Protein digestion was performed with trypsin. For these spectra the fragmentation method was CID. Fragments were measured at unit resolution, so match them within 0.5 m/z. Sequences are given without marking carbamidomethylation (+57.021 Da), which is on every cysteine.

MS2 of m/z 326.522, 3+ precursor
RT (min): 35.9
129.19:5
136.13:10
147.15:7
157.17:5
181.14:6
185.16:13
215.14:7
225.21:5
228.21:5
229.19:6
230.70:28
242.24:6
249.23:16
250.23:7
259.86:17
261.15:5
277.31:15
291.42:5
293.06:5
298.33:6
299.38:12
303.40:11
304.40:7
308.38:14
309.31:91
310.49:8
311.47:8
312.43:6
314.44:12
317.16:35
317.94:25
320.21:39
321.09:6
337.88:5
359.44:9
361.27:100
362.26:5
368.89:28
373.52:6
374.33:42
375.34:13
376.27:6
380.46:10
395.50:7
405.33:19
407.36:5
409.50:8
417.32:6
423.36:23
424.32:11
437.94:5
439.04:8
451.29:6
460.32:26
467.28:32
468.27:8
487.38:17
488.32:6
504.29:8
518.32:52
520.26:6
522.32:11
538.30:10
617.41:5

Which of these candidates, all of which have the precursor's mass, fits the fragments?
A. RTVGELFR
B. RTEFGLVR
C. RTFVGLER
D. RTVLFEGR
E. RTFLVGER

The answer is RTFLVGER, option E. The number of matched b and y ions is 2 for A, 1 for B, 6 for C, 7 for D and 12 for E.

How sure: 0.98
Ions assigned: {"y3": 361.27, "y4": 460.32, "y4 2+": 230.70, "b3": 405.33, "b4": 518.32, "b4 2+": 259.86, "b5": 617.41, "b5 2+": 309.31, "a1": 129.19, "y3 M+1": 362.26}